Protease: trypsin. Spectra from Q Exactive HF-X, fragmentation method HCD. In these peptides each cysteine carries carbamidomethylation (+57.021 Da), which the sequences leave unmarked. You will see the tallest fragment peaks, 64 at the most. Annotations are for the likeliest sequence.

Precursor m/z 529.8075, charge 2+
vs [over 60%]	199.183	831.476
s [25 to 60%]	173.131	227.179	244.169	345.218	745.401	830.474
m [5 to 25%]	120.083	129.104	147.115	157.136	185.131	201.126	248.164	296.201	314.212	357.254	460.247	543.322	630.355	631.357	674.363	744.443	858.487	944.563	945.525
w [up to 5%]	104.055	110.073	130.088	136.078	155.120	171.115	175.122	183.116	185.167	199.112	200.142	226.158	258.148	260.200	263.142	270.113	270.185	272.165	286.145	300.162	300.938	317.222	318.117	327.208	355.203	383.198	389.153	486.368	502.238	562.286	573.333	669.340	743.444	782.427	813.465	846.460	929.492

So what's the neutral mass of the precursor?
A neutral mass of 1057.600 Da follows from (m/z − 1.00728) × 2.

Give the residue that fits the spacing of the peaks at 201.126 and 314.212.
Peak-to-peak difference 113.086; matches leucine or isoleucine (L/I), residue mass 113.084.

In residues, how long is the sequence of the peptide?
10 amino acid residues.

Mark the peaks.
{"immonium M": 104.055, "y1-H2O": 129.104, "y1-NH3": 130.088, "y1": 147.115, "a2": 173.131, "b2-H2O": 183.116, "b2": 201.126, "y2-H2O": 226.158, "y2": 244.169, "y5++": 272.165, "b3-H2O": 296.201, "GEL internal": 300.162, "b3": 314.212, "MGE internal": 318.117, "y3": 357.254, "AMGE internal": 389.153, "y5": 543.322, "y6": 674.363, "y7": 745.401, "y8": 858.487, "y9": 945.525}

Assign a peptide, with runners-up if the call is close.
- LSLAMGELPK - 0.99
Likely co-fragmented peptide: LISLGIDPTK (2+), giving b2 227.179, y2 248.164, y3 345.218, y4 460.247, y5 573.333, y6 630.355, y7 743.444, y8 830.474